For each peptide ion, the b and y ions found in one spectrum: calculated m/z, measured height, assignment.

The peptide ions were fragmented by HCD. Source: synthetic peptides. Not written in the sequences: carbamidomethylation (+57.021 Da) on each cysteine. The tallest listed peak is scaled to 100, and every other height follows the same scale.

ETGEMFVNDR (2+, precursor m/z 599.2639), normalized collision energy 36
-----
175.1190(54) "y1"
231.0975(11) "b2"
288.1190(11) "b3"
290.1459(8) "y2"
404.1888(43) "y3"
503.2572(70) "y4"
650.3256(100) "y5"
781.3661(88) "y6"
910.4088(14) "y7"
967.4302(61) "y8"
1068.4779(5) "y9"
-----

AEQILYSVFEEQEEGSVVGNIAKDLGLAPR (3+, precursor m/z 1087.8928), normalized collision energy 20
-----
175.1190(6) "y1"
201.0870(8) "b2"
329.1456(58) "b3"
343.2088(6) "y3"
442.2296(56) "b4"
513.3143(4) "y5"
527.3244(14) "y10++"
555.3137(56) "b5"
612.8566(12) "y12++"
626.3984(4) "y6"
718.3770(39) "b6"
755.4410(20) "y15++"
783.9517(7) "y16++"
805.4091(18) "b7"
848.4730(7) "y17++"
904.4775(10) "b8"
912.9943(10) "y18++"
977.0236(10) "y19++"
1041.5449(28) "y20++"
1051.5459(11) "b9"
1106.0662(40) "y21++"
1179.6005(96) "y22++"
1180.5885(78) "b10"
1229.1346(42) "y23++"
1272.6506(94) "y24++"
1309.6311(5) "b11"
1318.6399(4) "b24++"
1354.1824(100) "y25++"
1403.6927(5) "b26++"
1410.7244(59) "y26++"
1467.2664(16) "y27++"
-----

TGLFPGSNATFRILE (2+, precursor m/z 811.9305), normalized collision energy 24
-----
148.0604(1) "y1"
159.0764(2) "b2"
261.1445(3) "y2"
272.1605(70) "b3"
374.2286(1) "y3"
419.2289(27) "b4"
516.2817(3) "b5"
530.3297(3) "y4"
573.3031(1) "b6"
602.8196(94) "y11++"
625.3198(2) "b12++"
660.3351(1) "b7"
676.3539(42) "y12++"
681.8619(8) "b13++"
732.8959(1) "y13++"
738.4039(9) "b14++"
761.4066(1) "y14++"
774.3781(1) "b8"
778.4457(6) "y6"
845.4152(1) "b9"
849.4828(4) "y7"
946.4629(1) "b10"
963.5258(4) "y8"
1050.5579(3) "y9"
1093.5312(1) "b11"
1107.5793(8) "y10"
1204.6321(100) "y11"
1249.6324(1) "b12"
1351.7004(5) "y12"
1362.7164(2) "b13"
1464.7845(1) "y13"
-----

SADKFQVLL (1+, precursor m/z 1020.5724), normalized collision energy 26
-----
402.1983(10) "b4"
472.3130(1) "y4"
549.2667(21) "b5"
619.3813(3) "y5"
677.3253(36) "b6"
747.4763(5) "y6"
776.3937(100) "b7"
862.5033(4) "y7"
889.4778(84) "b8"
-----

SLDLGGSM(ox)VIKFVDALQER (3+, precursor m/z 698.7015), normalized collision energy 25
-----
175.1190(2) "y1"
201.1234(32) "b2"
304.1616(1) "y2"
316.1503(47) "b3"
429.2344(7) "b4"
432.2201(3) "y3"
486.2558(3) "b5"
543.2773(1) "b6"
545.3042(4) "y4"
553.3036(6) "y9++"
559.2997(2) "b11++"
609.8457(2) "y10++"
616.3413(8) "y5"
630.3093(1) "b7"
632.8339(3) "b12++"
659.3799(1) "y11++"
682.3682(2) "b13++"
731.3682(19) "y6"
732.8976(2) "y12++"
739.8816(1) "b14++"
775.4001(1) "b15++"
776.4136(4) "y13++"
804.9243(20) "y14++"
830.4366(4) "y7"
833.4351(96) "y15++"
876.4131(1) "b9"
889.9771(35) "y16++"
947.4906(100) "y17++"
977.5051(6) "y8"
989.4972(4) "b10"
1004.0326(1) "y18++"
1105.6000(3) "y9"
1117.5922(1) "b11"
1218.6841(2) "y10"
1264.6606(1) "b12"
-----

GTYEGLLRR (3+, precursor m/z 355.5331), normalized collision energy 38
-----
159.0764(19) "b2"
166.1137(2) "y2++"
175.1190(100) "y1"
222.6557(7) "y3++"
279.1977(6) "y4++"
307.7085(82) "y5++"
331.2201(4) "y2"
372.2298(64) "y6++"
444.3041(7) "y3"
453.7614(52) "y7++"
557.3882(2) "y4"
614.4097(12) "y5"
743.4523(7) "y6"
-----

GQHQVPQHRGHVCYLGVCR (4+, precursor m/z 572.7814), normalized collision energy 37
-----
175.1190(36) "y1"
186.0873(9) "b2"
323.1462(12) "b3"
335.1496(9) "y2"
434.2180(17) "y3"
451.2048(14) "b4"
491.2395(100) "y4"
507.9129(7) "b13+++"
550.2732(14) "b5"
563.2867(9) "b10++"
580.2841(12) "y14+++"
604.3235(51) "y5"
613.3069(9) "y15+++"
631.8161(25) "b11++"
681.3503(15) "b12++"
767.3868(48) "y6"
869.9225(35) "y14++"
919.4567(8) "y15++"
927.4175(22) "y7"
1220.5663(8) "y10"
-----

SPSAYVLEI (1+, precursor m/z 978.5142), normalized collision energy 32
-----
185.0921(23) "b2"
261.1445(3) "y2"
272.1241(18) "b3"
343.1612(64) "b4"
374.2286(5) "y3"
506.2245(100) "b5"
605.2930(58) "b6"
718.3770(13) "b7"
847.4196(4) "b8"
-----

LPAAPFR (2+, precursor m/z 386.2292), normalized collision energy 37
-----
175.1190(54) "y1"
211.1441(9) "b2"
329.6872(12) "y6++"
419.2401(29) "y3"
490.2773(49) "y4"
561.3143(100) "y5"
658.3671(27) "y6"
-----

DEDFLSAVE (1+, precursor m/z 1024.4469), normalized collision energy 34
-----
148.0604(3) "y1"
245.0768(31) "b2"
247.1288(9) "y2"
318.1660(1) "y3"
360.1038(100) "b3"
405.1980(2) "y4"
507.1722(21) "b4"
518.2820(1) "y5"
620.2562(6) "b5"
707.2883(3) "b6"
778.3254(2) "b7"
877.3938(1) "b8"
-----